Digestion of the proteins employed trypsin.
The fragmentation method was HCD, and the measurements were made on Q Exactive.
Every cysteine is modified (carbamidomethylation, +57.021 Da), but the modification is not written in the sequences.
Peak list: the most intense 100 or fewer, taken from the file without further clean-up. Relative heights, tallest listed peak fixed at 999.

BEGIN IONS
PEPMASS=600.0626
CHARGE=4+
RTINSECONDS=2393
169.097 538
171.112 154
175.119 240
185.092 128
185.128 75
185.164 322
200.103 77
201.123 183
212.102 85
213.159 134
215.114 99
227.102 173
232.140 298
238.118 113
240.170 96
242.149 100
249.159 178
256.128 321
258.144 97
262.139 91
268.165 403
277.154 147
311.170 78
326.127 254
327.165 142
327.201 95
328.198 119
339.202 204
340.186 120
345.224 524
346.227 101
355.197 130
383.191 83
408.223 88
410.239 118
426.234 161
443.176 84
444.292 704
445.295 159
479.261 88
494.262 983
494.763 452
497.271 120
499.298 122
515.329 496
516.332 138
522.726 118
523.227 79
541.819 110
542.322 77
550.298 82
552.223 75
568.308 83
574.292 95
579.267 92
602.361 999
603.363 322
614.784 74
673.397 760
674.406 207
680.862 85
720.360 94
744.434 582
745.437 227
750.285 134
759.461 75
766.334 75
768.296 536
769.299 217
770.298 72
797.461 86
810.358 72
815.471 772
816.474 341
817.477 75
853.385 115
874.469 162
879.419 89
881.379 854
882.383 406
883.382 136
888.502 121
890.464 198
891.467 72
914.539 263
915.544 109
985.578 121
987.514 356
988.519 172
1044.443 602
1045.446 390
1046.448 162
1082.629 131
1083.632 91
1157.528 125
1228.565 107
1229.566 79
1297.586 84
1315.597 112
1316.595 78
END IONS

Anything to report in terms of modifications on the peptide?
No, none.

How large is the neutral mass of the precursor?
In daltons, 2396.221, from (m/z − 1.00728) × 4.

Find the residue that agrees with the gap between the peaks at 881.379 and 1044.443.
Here the gap is 163.064, a match for tyrosine (Y) with its residue mass of 163.063.

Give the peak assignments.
{"169.097": "internal PA", "171.112": "internal AV", "175.119": "y(1)", "185.092": "internal SP", "185.128": "internal LA", "185.164": "internal VL-CO", "213.159": "internal VL", "215.114": "y(2)-NH3", "227.102": "internal PE", "232.140": "y(2)", "238.118": "internal ASP-H2O", "242.149": "internal AVA", "249.159": "internal IY-CO", "256.128": "internal ASP", "258.144": "internal SAV", "268.165": "internal PAV", "277.154": "internal IY", "326.127": "b(3)", "327.165": "internal ASPA", "328.198": "y(3)-NH3", "339.202": "internal PAVA", "345.224": "y(3)", "346.227": "y(3) isotope", "355.197": "internal SPAV", "410.239": "internal PAVAA", "443.176": "internal PESE", "444.292": "y(4)", "445.295": "y(4) isotope", "515.329": "y(5)", "516.332": "y(5) isotope", "522.726": "b(9)++", "523.227": "b(9)++ isotope", "541.819": "y(12)++", "542.322": "y(12)++ isotope", "552.223": "b(5)", "579.267": "b(10)++", "602.361": "y(6)", "603.363": "y(6) isotope", "614.784": "b(11)++", "673.397": "y(7)", "674.406": "y(7) isotope", "744.434": "y(8)", "745.437": "y(8) isotope", "750.285": "b(7)-H2O", "768.296": "b(7)", "769.299": "b(7) isotope", "770.298": "b(7) 2nd isotope", "797.461": "y(9)-H2O", "815.471": "y(9)", "816.474": "y(9) isotope", "817.477": "y(9) 2nd isotope", "853.385": "a(8)", "881.379": "b(8)", "882.383": "b(8) isotope", "883.382": "b(8) 2nd isotope", "914.539": "y(10)", "915.544": "y(10) isotope", "985.578": "y(11)", "1044.443": "b(9)", "1045.446": "b(9) isotope", "1046.448": "b(9) 2nd isotope", "1082.629": "y(12)", "1083.632": "y(12) isotope", "1157.528": "b(10)", "1228.565": "b(11)", "1229.566": "b(11) isotope", "1297.586": "b(12)-H2O", "1315.597": "b(12)", "1316.595": "b(12) isotope"}

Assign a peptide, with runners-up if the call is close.
MGHPESEIYLASPAVAAASAVLGR
P(correct): 99%

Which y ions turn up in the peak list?
y1, y2, y3, y4, y5, y6, y7, y8, y9, y10, y11 and y12.